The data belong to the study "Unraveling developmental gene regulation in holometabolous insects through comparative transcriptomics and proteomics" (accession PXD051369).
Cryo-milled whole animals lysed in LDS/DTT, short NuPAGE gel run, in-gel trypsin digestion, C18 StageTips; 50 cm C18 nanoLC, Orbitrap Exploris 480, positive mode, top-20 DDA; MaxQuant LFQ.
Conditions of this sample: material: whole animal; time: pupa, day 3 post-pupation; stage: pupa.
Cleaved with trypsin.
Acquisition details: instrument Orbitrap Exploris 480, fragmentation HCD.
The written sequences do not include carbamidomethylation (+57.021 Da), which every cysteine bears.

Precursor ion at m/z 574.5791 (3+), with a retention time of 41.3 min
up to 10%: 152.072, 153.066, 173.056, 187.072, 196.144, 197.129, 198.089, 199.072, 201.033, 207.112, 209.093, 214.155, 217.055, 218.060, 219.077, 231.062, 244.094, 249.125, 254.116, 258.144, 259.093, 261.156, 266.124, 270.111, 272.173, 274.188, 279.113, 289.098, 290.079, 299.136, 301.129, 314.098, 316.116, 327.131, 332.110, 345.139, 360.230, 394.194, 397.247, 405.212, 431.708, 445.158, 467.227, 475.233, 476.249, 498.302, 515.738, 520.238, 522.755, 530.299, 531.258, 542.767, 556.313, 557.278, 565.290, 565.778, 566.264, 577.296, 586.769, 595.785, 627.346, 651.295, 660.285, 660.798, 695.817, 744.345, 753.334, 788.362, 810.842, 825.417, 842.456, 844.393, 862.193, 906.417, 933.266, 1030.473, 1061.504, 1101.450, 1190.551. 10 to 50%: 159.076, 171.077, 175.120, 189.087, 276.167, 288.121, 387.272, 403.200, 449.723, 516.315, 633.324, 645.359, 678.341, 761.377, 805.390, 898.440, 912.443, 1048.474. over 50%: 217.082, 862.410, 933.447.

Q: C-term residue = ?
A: It is arginine (R).

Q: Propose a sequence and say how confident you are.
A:
#1 TDDAEEYHQLDETR (99%)

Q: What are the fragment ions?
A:
ion	m/z
y1	175.120
a2	189.087
b2-18	199.072
b2	217.082
y2	276.167
b3-18	314.098
DAE internal	316.116
b3	332.110
y3	405.212
DAEE internal	445.158
y7^2+	449.723
y4	520.238
y8^2+	531.258
y9-18^2+	586.769
y9^2+	595.785
y5	633.324
y10-18^2+	651.295
y11^2+	695.817
y6-17	744.345
y12^2+	753.334
y6	761.377
y13^2+	810.842
y7	898.440
y8	1061.504
y9	1190.551
Likely interfering peptide: TDAGCEELVR, 2+, precursor 575.27. Ions: y2 274.188, b3 288.121, b4 345.139, y3 387.272, y4 516.315, y5 645.359, y6 805.390, y7 862.410, y8 933.447, y9 1048.474